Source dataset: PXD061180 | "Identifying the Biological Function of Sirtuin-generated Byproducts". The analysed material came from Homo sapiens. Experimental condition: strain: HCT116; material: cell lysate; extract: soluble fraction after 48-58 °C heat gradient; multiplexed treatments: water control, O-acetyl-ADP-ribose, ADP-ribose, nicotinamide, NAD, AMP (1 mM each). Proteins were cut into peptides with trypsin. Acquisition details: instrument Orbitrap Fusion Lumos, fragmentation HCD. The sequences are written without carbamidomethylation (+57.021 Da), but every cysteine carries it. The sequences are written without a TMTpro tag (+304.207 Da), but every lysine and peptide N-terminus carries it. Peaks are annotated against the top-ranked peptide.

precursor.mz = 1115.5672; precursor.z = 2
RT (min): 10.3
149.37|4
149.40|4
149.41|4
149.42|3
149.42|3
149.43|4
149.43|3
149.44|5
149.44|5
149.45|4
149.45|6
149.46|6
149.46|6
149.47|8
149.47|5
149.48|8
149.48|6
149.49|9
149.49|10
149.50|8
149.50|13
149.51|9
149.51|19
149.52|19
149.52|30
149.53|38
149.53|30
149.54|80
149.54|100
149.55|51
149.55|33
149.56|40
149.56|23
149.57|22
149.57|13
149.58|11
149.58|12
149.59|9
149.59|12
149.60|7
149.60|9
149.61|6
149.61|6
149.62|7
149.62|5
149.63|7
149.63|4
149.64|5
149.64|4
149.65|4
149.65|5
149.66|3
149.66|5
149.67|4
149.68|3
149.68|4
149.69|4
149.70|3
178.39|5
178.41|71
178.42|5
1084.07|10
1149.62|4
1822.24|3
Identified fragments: no ion series assigned
Proposed peptide: NTDQATM(ox)PDNTAAQK (0.60)
Precursor neutral mass: 2229.120 Da